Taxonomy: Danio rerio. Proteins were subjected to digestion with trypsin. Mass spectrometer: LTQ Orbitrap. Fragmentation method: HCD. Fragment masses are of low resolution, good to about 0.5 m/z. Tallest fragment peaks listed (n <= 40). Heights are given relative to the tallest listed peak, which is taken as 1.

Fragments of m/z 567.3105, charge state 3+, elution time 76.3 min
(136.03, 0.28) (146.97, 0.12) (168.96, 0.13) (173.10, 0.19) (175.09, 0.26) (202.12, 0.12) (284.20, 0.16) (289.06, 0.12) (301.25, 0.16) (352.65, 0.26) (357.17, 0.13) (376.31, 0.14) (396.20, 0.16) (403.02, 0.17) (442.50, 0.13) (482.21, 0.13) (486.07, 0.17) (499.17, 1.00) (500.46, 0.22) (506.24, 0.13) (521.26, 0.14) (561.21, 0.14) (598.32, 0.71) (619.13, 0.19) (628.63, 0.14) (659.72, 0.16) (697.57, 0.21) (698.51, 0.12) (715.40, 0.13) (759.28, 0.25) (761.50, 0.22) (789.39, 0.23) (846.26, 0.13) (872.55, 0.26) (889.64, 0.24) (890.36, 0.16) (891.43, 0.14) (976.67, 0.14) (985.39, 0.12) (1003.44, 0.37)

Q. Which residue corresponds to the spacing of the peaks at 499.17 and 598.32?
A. That is a gap of 99.15, so it matches valine (V) (residue mass 99.07).

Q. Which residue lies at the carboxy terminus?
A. Arginine, R.

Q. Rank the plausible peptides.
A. {"MDRTDIGTLVVPNIR": "firm, 99%"}

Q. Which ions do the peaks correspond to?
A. 175.09 (y1), 202.12 (b3++ or y3++), 403.02 (b3), 482.21 (y4-NH3), 486.07 (b4-H2O), 499.17 (y4), 598.32 (y5), 619.13 (b5), 697.57 (y6), 698.51 (y6 M+1), 789.39 (b7), 890.36 (b8), 985.39 (b9-H2O), 1003.44 (b9)

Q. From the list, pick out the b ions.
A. b3, b5, b7, b8 and b9.

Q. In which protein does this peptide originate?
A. Basement membrane-specific heparan sulfate proteoglycan core protein isoform X1 (hspg2, A0A8M9PWV8), residues 2191 to 2205.

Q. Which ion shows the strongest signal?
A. The ion at m/z 499.17 is y4, corresponding to the last 4 residues (PNIR), charge 1+.